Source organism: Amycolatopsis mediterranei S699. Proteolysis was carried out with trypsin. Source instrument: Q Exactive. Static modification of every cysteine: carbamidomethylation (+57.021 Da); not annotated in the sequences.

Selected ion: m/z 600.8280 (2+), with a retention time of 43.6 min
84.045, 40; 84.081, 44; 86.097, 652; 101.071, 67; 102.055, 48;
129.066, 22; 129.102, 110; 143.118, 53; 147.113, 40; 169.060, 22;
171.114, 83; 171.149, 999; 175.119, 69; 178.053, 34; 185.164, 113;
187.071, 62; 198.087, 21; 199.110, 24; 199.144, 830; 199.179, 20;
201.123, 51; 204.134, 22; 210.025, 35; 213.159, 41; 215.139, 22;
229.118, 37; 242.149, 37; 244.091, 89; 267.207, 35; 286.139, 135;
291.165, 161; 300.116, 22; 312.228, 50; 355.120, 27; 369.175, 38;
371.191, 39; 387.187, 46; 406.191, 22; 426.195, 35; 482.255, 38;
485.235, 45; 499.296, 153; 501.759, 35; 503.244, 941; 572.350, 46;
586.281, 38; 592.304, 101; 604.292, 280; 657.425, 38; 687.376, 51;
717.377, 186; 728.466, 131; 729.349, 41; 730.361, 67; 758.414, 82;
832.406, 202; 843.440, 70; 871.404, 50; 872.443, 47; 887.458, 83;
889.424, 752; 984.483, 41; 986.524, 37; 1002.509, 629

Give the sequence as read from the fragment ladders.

With m/z 600.8280 and charge 2+, the precursor has a neutral mass of 1199.641 Da.

y ions, from the C-terminus, starting at water plus a proton (19.018):
y1 147.113: +128.095 = K
y2 204.134: +57.021 = G
y3 291.165: +87.031 = S
y4 406.191: +115.026 = D
y5 503.244: +97.053 = P
y6 604.292: +101.048 = T
y7 717.377: +113.085 = L/I
y8 832.406: +115.029 = D
y9 889.424: +57.018 = G
y10 1002.509: +113.085 = L/I
Gap from the last y ion to MH+: 198.14 = tentatively V + V

From the N-terminus, the b series, with one proton (1.007) as its origin:
b2 199.144: +198.137 = tentatively V + V
b3 312.228: +113.084 = L/I

Combined: [gap 198.137]LGDLTPDSGK. These steps give only the mass of each gap. Each L may be isoleucine.

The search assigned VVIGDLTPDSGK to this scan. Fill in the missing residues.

The gap of 198.137 is VV, calculated 198.137.
Peptide mass: 1199.640 Da (calculated).

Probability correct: 0.99
Peaks accounted for:
  84.081 imm(K-NH3)
  86.097 imm(L/I)
  129.102 y(1)-H2O
  143.118 int IG-CO
  147.113 y(1)
  171.114 int IG
  171.149 a(2)
  185.164 int VI-CO
  199.144 b(2)
  201.123 int DL-CO
  204.134 y(2)
  213.159 int VI
  215.139 int LT
  229.118 int DL
  286.139 int IGD
  291.165 y(3)
  300.116 int PDS
  312.228 b(3)
  387.187 int GDLT
  406.191 y(4)
  485.235 y(5)-H2O
  501.759 y(10) 2+
  503.244 y(5)
  586.281 y(6)-H2O
  604.292 y(6)
  717.377 y(7)
  832.406 y(8)
  889.424 y(9)
  1002.509 y(10)